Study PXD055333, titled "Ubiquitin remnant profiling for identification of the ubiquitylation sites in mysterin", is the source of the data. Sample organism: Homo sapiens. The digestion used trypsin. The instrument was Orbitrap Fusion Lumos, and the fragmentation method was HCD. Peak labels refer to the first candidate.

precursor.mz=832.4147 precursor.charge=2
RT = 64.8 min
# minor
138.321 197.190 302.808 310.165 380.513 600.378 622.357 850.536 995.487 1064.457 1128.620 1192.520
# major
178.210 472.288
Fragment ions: 472.288: y(4); 600.378: y(5); 850.536: y(7); 1064.457: b(9); 1128.620: y(9); 1192.520: b(10)
Candidate: GGFC(+57.02)NFMHLKPISR
Reliability: 90%
Molecular formula: C74H114N22O18S2 | Theoretical neutral mass: 1662.8123 Da | Precursor mass error: +1.5 ppm | Intensity explained: 43% | Protein's organism: Homo sapiens | Observed mass: 1662.815 Da | Order not fixed by the main ion series: G1-N5, F6-M7, H8-L9, P11-R14